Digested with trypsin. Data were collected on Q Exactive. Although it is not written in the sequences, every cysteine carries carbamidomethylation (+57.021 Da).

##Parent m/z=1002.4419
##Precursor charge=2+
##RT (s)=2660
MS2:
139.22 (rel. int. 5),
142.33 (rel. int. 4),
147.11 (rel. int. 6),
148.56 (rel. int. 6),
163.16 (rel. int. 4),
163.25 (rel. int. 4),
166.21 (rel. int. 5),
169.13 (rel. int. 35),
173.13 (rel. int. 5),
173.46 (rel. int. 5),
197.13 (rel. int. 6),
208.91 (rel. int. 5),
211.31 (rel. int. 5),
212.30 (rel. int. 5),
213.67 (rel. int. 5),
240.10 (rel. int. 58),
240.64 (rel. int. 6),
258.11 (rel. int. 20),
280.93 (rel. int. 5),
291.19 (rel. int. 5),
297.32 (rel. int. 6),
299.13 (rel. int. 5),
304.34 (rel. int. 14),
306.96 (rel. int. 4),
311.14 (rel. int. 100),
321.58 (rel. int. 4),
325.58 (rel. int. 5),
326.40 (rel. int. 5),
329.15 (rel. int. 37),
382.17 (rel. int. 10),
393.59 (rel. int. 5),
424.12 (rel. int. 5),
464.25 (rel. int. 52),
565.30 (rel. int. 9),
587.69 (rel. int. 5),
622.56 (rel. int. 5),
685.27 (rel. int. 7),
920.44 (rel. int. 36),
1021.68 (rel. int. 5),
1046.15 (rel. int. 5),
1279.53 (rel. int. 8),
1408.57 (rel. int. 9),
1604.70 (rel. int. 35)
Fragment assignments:
y1 147.11
int(PV-CO) 169.13
int(PV) 197.13
b2-H2O 240.10
b2 258.11
b3-H2O 311.14
b3 329.15
b4-H2O 382.17
y4 464.25
y5 565.30
int(PVEDDE) 685.27
y8 920.44
y11 1279.53
y12 1408.57
y14 1604.70
Potential peptides:
1) EQAAPVEDDEPEETPGYK (99%)
Intensity explained: 74%
Backbone bonds with an ion: 9 of 17
Observed mass: 2002.869 Da
Stretches of unproven order: E1-Q2, P5-V6, D8-E10, P11-E13, P15-Y17